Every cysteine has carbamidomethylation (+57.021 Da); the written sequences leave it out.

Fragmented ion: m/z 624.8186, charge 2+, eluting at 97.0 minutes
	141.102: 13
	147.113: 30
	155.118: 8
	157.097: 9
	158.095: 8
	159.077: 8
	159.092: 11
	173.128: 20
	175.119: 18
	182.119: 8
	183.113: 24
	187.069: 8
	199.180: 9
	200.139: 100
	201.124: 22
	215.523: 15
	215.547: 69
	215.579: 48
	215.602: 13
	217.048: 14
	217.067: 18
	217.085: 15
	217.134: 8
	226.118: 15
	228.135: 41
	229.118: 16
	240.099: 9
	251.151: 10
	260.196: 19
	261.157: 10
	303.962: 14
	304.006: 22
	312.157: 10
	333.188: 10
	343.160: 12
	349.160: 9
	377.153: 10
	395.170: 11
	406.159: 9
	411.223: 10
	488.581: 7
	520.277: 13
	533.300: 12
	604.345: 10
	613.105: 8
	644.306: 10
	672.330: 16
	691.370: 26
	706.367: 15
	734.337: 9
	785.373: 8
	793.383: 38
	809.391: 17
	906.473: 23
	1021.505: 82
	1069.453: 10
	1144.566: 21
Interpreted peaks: 147.11 -> y1 +K; 260.20 -> y2 +L; 520.28 -> y4 +ME; 706.37 -> y5 +W; 793.38 -> y6 +S; 906.47 -> y7 +L; 1021.51 -> y8 +D; 228.14 -> b2 +NL; 343.16 -> b3 +D; 200.14 -> a2; 159.09 -> imm(W)
Match: NLDLSWMELK
Confidence: 0.99
Alternatives: none close
PTMs: none; Molecular formula: C56H89N13O17S; Theoretical neutral mass: 1247.6220 Da; Precursor error: +0.5 ppm; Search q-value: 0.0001; From protein: Nucleoporin 160 (NUP160, F1MZR0); Position in protein: 452-461; Precursor neutral mass: 1247.623 Da
Apparently also in the isolation window: DAMTEHALEALSASLGTR (3+, m/z 624.98): 175.12 -> y1; 187.07 -> b2; 333.19 -> y3; 533.30 -> y5; 604.35 -> y6; 691.37 -> y7; 1069.45 -> b10

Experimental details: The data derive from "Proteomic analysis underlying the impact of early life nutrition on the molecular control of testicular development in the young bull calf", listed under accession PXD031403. The biological source of the sample is Bos taurus. Sample conditions: material: testes parenchyma. Peptides were generated by digestion with trypsin. Tandem mass spectra were obtained on Q Exactive by means of HCD fragmentation.